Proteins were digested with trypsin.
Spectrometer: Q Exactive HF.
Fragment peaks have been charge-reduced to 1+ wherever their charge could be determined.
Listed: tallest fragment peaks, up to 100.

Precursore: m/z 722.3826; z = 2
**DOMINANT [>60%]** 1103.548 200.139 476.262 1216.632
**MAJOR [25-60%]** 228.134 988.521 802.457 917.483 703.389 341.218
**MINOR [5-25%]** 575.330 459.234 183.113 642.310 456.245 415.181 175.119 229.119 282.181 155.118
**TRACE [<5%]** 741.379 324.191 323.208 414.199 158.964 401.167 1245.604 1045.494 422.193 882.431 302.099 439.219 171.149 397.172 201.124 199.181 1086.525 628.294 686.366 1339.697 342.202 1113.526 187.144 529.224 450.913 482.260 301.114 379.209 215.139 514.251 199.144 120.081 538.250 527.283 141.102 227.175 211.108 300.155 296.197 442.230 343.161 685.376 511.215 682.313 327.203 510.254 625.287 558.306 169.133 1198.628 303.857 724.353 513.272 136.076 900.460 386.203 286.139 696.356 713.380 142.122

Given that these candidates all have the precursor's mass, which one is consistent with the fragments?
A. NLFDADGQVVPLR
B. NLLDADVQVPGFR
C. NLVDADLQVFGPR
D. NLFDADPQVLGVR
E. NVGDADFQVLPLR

(B)

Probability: 0.99
Assignments: y1 (175.119) | y3 (379.209) | y4 (476.262) | y5 (575.330) | y6 (703.389) | y7 (802.457) | y8 (917.483) | y9 (988.521) | y10 (1103.548) | y11 (1216.632) | b2 (228.134) | b3 (341.218) | b4 (456.245) | b5 (527.283) | b6 (642.310) | b7 (741.379) | y4-NH3 (459.234) | y5-NH3 (558.306) | y6-NH3 (686.366) | y8-NH3 (900.460) | y10-NH3 (1086.525) | y11-H2O (1198.628) | b2-NH3 (211.108) | b3-H2O (323.208) | b3-NH3 (324.191) | b4-NH3 (439.219) | b5-NH3 (510.254) | b6-NH3 (625.287) | b7-NH3 (724.353) | a2 (200.139) | prec-H2O++ (713.380) | int(LL-CO) (199.181) | int(LD-CO) (201.124) | int(LL) (227.175) | int(LD) (229.119) | int(ADV) (286.139) | int(LDA) (300.155) | int(DAD) (302.099) | int(VQV) (327.203) | int(LLD) (342.202) | int(DVQ) (343.161) | int(DADV) (401.167) | int(ADVQ) (414.199) | int(LDAD) (415.181) | int(DVQV) (442.230) | immonium F (120.081)